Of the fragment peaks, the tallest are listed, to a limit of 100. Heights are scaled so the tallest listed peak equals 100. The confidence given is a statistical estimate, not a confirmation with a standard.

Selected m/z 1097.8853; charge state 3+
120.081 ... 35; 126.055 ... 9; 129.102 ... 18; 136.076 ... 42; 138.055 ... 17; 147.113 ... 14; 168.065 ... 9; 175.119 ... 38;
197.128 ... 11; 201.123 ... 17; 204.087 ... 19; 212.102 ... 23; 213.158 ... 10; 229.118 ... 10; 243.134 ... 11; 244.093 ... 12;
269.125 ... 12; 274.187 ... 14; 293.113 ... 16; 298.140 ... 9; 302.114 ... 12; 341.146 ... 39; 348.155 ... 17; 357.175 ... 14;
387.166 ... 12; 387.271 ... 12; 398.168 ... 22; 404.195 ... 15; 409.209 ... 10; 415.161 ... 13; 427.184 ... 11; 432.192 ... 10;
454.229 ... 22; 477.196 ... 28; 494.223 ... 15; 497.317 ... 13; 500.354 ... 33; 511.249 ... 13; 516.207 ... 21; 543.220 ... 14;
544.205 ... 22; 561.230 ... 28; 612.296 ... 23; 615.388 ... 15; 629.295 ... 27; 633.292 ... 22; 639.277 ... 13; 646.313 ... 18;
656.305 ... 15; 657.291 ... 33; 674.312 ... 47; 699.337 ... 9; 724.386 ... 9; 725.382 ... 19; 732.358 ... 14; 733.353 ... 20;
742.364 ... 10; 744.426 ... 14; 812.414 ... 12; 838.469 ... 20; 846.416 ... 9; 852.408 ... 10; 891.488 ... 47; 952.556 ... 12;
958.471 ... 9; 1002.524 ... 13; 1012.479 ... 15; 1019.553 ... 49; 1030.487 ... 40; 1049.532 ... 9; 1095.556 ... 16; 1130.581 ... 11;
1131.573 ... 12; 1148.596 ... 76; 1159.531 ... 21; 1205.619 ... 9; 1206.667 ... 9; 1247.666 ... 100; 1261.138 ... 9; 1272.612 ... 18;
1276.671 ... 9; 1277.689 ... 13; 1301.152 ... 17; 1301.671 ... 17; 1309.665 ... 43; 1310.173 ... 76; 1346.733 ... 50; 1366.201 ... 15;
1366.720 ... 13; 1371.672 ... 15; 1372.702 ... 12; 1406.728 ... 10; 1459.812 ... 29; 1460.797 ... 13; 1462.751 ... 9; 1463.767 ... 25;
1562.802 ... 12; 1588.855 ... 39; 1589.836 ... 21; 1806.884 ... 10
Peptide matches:
- YGPNELPAEEGKSLW[Dioxidation]ELVVEQFEDLLVR [75%]
Neutral mass: 3290.634 Da
Assignments: 175.119 -> y1; 274.187 -> y2; 387.271 -> y3; 500.354 -> y4; 615.388 -> y5; 744.426 -> y6; 891.488 -> y7; 1019.553 -> y8; 1148.596 -> y9; 1247.666 -> y10; 1346.733 -> y11; 1459.812 -> y12; 1588.855 -> y13; 1261.138 -> y21(2+); 1309.665 -> y22(2+); 1366.201 -> y23(2+); 432.192 -> b4; 561.230 -> b5; 674.312 -> b6; 852.408 -> b15(2+); 1002.524 -> y8-17; 1130.581 -> y9-18; 1131.573 -> y9-17; 1301.152 -> y22-17(2+); 415.161 -> b4-17; 543.220 -> b5-18; 544.205 -> b5-17; 656.305 -> b6-18; 657.291 -> b6-17; 404.195 -> a4; 201.123 -> SL internal; 212.102 -> PN internal; 213.158 -> LV internal; 229.118 -> VE internal; 243.134 -> EL internal; 244.093 -> NE internal; 269.125 -> GPN internal; 298.140 -> PAE internal; 341.146 -> PNE internal; 357.175 -> NEL internal; 398.168 -> GPNE internal; 427.184 -> PAEE internal; 454.229 -> PNEL internal; 612.296 -> PAEEGK internal; 120.081 -> F immonium; 136.076 -> Y immonium; 1310.173 -> y22(2+) M+1

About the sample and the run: The biological source of the sample is Mus musculus. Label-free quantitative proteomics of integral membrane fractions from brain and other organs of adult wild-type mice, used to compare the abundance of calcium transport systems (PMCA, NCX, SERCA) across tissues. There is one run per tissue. Conditions of this sample: genotype: wild type; material: skeletal muscle; extract: integral membrane fraction (carbonate-extracted); time: adult. Enzymatic digestion was performed using trypsin.